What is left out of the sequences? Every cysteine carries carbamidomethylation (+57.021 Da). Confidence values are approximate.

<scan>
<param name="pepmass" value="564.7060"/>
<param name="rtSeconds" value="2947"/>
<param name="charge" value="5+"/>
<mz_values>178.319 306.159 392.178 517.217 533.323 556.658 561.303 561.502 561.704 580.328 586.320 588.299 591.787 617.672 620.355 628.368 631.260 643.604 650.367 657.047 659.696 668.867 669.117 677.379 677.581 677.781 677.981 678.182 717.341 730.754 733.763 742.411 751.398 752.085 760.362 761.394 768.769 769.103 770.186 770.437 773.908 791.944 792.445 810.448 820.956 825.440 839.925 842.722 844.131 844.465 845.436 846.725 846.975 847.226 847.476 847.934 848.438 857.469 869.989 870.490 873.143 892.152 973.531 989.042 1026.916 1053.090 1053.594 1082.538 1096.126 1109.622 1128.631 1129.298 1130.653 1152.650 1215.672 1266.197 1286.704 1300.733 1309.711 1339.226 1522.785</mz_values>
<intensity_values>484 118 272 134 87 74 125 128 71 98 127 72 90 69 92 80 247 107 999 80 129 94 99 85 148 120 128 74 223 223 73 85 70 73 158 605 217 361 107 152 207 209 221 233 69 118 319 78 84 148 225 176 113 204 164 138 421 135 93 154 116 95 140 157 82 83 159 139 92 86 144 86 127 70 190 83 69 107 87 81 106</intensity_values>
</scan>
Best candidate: EGSTVPEKKTPKSPVGVQPILNEHTF (confidence 99%)
Calculated monoisotopic mass: 2818.4865 Da; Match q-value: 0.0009
Explained peaks: 760.362 = y6; 517.217 = z4; 631.260 = z5; 1082.538 = z9; 761.394 = z14(2+); 825.440 = z15(2+); 810.448 = z22(3+); 844.131 = z23(3+); 873.143 = z24(3+); 892.152 = z25(3+); 392.178 = c4; 588.299 = c6; 717.341 = c7; 845.436 = c8; 973.531 = c9; 586.320 = c11(2+); 650.367 = c12(2+); 742.411 = c14(2+); 791.944 = c15(2+); 869.989 = c17(2+); 580.328 = c17(3+); 730.754 = c21(3+); 1152.650 = c22(2+); 768.769 = c22(3+); 857.469 = c24(3+); 1522.785 = z14+H; 561.303 = prec-NH3(5+); 561.502 = prec-NH3(5+) M+1; 561.704 = prec-NH3(5+) M+2; 769.103 = c22(3+) M+1; 792.445 = c15(2+) M+1; 844.465 = z23(3+) M+1; 870.490 = c17(2+) M+1

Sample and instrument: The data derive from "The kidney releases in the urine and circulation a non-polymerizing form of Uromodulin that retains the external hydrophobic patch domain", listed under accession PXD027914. The sample comes from Homo sapiens. Experimental condition: method: Orbitrap Fusion Lumos, chymotrypsin digest, EThcD. Protein digestion was performed with chymotrypsin. Dissociation method: EThcD.